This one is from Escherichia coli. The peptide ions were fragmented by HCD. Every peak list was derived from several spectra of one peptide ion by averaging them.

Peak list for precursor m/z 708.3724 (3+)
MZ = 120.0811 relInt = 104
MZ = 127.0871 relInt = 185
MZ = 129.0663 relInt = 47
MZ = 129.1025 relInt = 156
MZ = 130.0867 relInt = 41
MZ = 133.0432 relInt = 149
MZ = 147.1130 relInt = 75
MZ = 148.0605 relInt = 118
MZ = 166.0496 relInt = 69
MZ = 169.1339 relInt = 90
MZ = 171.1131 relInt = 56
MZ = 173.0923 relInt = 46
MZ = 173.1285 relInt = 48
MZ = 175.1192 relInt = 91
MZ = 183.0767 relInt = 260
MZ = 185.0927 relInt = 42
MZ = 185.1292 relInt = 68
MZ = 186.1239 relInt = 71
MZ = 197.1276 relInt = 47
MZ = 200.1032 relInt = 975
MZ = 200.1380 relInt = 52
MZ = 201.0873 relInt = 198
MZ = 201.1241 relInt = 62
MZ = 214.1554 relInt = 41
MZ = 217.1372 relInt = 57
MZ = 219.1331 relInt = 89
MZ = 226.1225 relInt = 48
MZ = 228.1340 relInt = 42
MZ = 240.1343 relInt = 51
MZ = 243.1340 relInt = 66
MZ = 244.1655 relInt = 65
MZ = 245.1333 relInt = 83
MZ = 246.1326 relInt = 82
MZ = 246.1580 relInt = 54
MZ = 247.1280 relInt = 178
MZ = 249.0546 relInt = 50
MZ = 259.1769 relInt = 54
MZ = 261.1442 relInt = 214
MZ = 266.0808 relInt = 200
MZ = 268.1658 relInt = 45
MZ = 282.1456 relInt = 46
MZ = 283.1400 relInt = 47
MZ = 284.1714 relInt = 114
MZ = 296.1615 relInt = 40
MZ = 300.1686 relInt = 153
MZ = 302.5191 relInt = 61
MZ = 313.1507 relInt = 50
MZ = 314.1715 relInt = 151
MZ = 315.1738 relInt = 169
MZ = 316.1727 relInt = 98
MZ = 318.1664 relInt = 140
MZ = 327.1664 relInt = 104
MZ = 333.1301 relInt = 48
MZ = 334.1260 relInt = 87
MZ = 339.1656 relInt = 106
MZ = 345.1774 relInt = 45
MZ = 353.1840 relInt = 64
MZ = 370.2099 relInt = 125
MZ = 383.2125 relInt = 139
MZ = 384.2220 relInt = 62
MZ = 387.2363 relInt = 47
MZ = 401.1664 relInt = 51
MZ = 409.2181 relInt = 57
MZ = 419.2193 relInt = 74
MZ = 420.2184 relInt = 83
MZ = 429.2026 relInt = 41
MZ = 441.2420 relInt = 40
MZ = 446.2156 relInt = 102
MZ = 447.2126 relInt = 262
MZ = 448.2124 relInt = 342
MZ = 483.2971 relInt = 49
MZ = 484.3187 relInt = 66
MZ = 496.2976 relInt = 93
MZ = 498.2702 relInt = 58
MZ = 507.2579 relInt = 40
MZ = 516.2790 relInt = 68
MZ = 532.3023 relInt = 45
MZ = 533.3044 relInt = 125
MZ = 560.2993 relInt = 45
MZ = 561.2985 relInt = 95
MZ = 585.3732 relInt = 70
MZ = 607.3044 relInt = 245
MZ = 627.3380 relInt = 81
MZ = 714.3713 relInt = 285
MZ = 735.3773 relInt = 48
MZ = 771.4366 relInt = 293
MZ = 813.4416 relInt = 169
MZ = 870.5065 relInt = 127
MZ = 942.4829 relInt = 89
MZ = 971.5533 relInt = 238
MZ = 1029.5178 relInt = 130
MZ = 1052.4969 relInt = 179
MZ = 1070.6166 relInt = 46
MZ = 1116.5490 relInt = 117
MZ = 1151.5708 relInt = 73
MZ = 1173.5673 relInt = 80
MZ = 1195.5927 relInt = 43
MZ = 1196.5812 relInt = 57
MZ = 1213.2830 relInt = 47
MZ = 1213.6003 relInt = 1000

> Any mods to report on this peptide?
Yes, modified as follows: carbamylation on K9.

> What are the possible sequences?
AQVAQIAGK[Carbamyl]PSSEVSMIHAR 99%

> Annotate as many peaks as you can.
y1 = 175.12 | b2-NH3 = 183.08 | b2 = 200.10 | y2 = 246.16 | b3-NH3 = 282.15 | AGK[Carbamyl] internal = 300.17 | y5++ = 314.17 | b4-NH3 = 353.18 | b4 = 370.21 | y3 = 383.21 | AQIA internal = 384.22 | PSSE internal = 401.17 | y4 = 496.30 | b5 = 498.27 | y11++ = 607.30 | y5 = 627.34 | y6 = 714.37 | y7 = 813.44 | y8 = 942.48 | y9 = 1029.52 | y10 = 1116.55 | y11-H2O = 1195.59 | y11-NH3 = 1196.58 | y11 = 1213.60

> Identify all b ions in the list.
b2, b4 and b5.

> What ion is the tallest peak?
Peak m/z 1213.6003 -> y11: the last 11 residues (PSSEVSMIHAR), charge 1+.

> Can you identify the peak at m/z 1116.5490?
It is y10 at m/z 1116.5490: the last 10 residues (SSEVSMIHAR), charge 1+.

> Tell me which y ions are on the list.
y1, y2, y3, y4, y5, y6, y7, y8, y9, y10 and y11.